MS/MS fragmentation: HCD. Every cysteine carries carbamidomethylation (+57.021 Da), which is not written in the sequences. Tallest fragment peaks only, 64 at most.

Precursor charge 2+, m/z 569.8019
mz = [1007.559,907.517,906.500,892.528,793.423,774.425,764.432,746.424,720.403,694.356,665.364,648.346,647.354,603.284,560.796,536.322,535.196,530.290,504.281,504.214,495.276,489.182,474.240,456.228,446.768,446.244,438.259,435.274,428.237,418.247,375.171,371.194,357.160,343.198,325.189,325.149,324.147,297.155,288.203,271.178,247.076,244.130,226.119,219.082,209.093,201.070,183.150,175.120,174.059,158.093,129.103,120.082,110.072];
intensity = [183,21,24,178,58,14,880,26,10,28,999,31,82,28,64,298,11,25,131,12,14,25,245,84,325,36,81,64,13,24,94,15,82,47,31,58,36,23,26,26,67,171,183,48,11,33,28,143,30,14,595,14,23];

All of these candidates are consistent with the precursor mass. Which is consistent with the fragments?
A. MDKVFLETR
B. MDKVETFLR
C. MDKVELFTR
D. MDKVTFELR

Answer: B

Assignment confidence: 0.99
Interpreted peaks:
665.364  y5
764.432  y6
446.768  y7(2+)
536.322  y4
474.240  b4
1007.559  y8
892.528  y7
244.130  int DK
175.120  y1
504.281  y8(2+)
375.171  b3
456.228  b4-H2O
647.354  y5-H2O
357.160  b3-H2O
438.259  y7-NH3(2+)
247.076  b2
560.796  precursor-H2O(2+)
435.274  y3
219.082  a2
343.198  int DKV
446.244  a4
603.284  b5
746.424  y6-H2O
271.178  y2-NH3
288.203  y2
418.247  y3-NH3
495.276  y8-H2O(2+)
120.082  immonium F
158.093  y1-NH3